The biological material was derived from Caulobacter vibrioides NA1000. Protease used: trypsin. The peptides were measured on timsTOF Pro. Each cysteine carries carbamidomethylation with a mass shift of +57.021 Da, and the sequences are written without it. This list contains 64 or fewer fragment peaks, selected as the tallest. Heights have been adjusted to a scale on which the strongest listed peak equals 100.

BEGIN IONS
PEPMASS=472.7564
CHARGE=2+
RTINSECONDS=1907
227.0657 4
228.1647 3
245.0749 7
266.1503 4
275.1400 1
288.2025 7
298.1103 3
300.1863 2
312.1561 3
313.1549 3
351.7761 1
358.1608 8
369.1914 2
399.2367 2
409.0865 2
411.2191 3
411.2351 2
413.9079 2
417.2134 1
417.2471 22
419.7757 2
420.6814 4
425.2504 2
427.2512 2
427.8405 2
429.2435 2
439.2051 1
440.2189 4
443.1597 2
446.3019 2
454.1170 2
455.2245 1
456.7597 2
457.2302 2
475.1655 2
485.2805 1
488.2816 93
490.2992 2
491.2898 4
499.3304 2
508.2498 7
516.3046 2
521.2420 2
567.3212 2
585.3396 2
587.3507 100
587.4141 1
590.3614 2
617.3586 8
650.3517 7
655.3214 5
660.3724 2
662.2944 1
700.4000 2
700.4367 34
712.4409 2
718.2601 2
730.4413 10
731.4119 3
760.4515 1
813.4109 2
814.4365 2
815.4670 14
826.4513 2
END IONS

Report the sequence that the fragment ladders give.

The precursor m/z of 472.7564 at charge 2+ translates to a neutral mass of 943.498 Da.

From a start of water plus a proton (19.018), the y ions read from the C-terminal end:
y2 288.2025: +269.1847 = a gap that could be L/I + R
y3 417.2471: +129.0446 = E
y4 488.2816: +71.0345 = A
y5 587.3507: +99.0691 = V
y6 700.4367: +113.0860 = L/I
y7 815.4670: +115.0303 = D
Between the last y ion and the whole peptide (MH+): 129.04 = E

Reading from the N-terminal end, the b series starts at a proton (1.007):
b2 245.0749: +244.0676 = a gap that could be D + E
b3 358.1608: +113.0859 = L/I
b4 457.2302: +99.0694 = V

So far the sequence reads EDLVAE(269.1847 Da), with masses in place of the unread parts. Mass does not tell L from I, so L stands for either.

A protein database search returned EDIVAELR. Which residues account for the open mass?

269.1847: LR, 269.185 by calculation
The peptide's calculated mass is 943.497 Da.

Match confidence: confident
Ions assigned: b2-H2O at 227.0657; b2 at 245.0749; y2 at 288.2025; b3 at 358.1608; y3-H2O at 399.2367; y3 at 417.2471; b4 at 457.2302; y4 at 488.2816; y5 at 587.3507; y6 at 700.4367; y7 at 815.4670